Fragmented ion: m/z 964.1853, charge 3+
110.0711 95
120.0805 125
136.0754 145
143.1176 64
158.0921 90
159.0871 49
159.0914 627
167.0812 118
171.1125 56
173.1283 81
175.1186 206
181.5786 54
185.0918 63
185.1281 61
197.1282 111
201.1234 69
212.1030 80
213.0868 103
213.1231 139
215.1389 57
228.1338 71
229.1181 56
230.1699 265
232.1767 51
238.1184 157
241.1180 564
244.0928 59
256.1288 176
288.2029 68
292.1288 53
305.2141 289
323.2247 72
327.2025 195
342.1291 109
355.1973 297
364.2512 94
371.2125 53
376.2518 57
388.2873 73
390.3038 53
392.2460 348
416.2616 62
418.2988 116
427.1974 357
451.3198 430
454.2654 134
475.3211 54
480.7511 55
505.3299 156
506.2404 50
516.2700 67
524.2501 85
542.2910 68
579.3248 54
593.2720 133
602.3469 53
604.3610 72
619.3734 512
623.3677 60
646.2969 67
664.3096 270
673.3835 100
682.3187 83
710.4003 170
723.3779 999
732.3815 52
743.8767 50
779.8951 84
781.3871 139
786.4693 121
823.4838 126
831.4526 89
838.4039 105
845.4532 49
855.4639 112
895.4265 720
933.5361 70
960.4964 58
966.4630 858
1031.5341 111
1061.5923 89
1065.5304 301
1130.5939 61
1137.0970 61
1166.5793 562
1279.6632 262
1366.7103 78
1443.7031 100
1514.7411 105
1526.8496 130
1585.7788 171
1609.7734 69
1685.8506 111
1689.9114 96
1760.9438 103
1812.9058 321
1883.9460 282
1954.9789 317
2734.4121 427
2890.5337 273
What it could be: unassigned
Precursor neutral mass: 2889.534 Da

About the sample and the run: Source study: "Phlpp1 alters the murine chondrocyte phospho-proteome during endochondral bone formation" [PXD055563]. The biological material was derived from Mus musculus. Experimental condition: material: chondrocytes; extract: total protein (unenriched); fraction: 08. enzyme=trypsin. Note that the instrument was Orbitrap Fusion Lumos.